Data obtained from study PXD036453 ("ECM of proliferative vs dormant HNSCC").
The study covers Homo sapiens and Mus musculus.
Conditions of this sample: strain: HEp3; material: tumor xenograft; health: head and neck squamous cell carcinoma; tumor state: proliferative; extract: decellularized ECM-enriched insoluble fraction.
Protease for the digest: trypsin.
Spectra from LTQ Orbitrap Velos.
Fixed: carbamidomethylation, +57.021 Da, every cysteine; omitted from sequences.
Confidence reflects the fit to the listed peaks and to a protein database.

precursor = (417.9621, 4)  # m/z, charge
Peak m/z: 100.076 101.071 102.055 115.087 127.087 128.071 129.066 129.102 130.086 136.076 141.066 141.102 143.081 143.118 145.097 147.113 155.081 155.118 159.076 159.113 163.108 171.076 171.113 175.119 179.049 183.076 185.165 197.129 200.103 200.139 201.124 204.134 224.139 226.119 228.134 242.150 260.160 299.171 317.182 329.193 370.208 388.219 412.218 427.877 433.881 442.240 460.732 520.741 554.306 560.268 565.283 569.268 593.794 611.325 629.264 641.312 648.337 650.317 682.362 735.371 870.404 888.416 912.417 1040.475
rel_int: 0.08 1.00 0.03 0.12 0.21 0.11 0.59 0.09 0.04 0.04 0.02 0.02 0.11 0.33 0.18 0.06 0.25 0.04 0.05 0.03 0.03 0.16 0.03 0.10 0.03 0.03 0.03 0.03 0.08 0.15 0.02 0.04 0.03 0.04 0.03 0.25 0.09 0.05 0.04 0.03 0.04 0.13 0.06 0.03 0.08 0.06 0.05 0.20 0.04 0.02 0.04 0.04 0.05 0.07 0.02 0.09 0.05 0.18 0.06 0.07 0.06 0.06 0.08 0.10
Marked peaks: y1 +K = 147.113; y2 +P[Oxidation] = 260.160; y3 +G = 317.182; y4 +A = 388.219; y6 +GD = 560.268; y9 +GDR = 888.416; y11++ +P[Oxidation]K = 565.283; y12++ +G = 593.794; y13++ +P[Oxidation] = 650.317; y13+++ = 433.881; y15++ +GL = 735.371; b2 +GA = 129.066; b3 +A = 200.103; b5 +GL = 370.208; b14++ = 641.312; b14+++ = 427.877; y1-H2O = 129.102; y1-NH3 = 130.086; y2-H2O = 242.150; y3-H2O = 299.171; y9-H2O = 870.404; a2 = 101.071; AA-CO internal = 115.087; AA internal = 143.081; GL-CO internal = 143.118; P[Oxidation]G internal = 171.076; GL internal = 171.113; P[Oxidation]GP[Oxidation]K internal = 412.218
Proposed peptides:
  GAAGLP[Oxidation]GP[Oxidation]KGDRGDAGP[Oxidation]K: 75%